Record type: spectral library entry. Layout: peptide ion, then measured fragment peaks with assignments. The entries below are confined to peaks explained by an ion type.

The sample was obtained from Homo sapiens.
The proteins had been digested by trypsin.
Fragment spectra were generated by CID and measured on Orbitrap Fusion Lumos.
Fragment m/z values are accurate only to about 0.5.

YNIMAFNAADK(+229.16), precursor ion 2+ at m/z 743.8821
(278.13, 30) <b2>
(376.31, 71) <y1>
(391.24, 32) <b3>
(491.40, 65) <y2>
(562.39, 100) <y3>
(563.37, 45) <y3 M+1>
(576.25, 23) <b5-NH3>
(593.32, 29) <b5>
(633.34, 59) <y4>
(723.33, 47) <b6-NH3>
(724.22, 27) <b6-NH3 M+1>
(729.43, 38) <y5-H2O>
(894.60, 75) <y6>
(925.43, 22) <b8>
(965.54, 45) <y7>
Confidence: near certain

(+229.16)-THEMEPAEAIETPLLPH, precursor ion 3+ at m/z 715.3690
(253.15, 10) <y2>
(429.23, 8) <b5^2+>
(477.86, 9) <b6^2+>
(513.28, 9) <b7^2+>
(576.41, 31) <y5>
(577.78, 38) <b8^2+>
(613.38, 100) <b9^2+>
(644.46, 19) <y12^2+>
(669.96, 39) <b10^2+>
(677.46, 28) <y6>
(734.48, 28) <b11^2+>
(775.92, 14) <b12-H2O^2+>
(784.95, 38) <b12^2+>
(788.57, 10) <y7-H2O>
(806.48, 35) <y7>
(857.44, 30) <b5>
(890.07, 16) <b14^2+>
(919.58, 17) <y8>
(946.59, 22) <b15^2+>
(990.71, 13) <y9>
Confidence: near certain

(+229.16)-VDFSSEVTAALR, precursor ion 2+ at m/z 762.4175
(329.27, 14) <b1>
(444.29, 73) <b2>
(591.49, 15) <b3>
(630.49, 26) <y6>
(678.48, 14) <b4>
(747.41, 14) <b5-H2O>
(753.55, 48) <prec-H2O^2+>
(846.54, 20) <y8>
(894.54, 42) <b6>
(933.56, 22) <y9>
(993.58, 17) <b7>
(1080.72, 100) <y10>
(1165.62, 12) <b9>
(1195.73, 57) <y11>
(1236.81, 21) <b10>
(1349.78, 20) <b11>
Confidence: near certain

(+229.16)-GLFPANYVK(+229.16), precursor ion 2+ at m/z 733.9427
(287.17, 6) <b1>
(372.23, 12) <a2>
(376.28, 22) <y1>
(400.32, 31) <b2>
(475.36, 16) <y2>
(519.40, 15) <a3>
(547.35, 63) <b3>
(638.48, 8) <y3>
(715.58, 11) <b5>
(725.22, 23) <prec-H2O^2+>
(752.49, 9) <y4>
(829.64, 9) <b6>
(920.61, 100) <y6>
(921.54, 16) <y6 M+1>
(992.67, 12) <b7>
(1067.69, 23) <y7>
(1091.75, 17) <b8>
Confidence: very likely
Other possibilities: (+229.16)-GIFPANYVK(+229.16) - long shot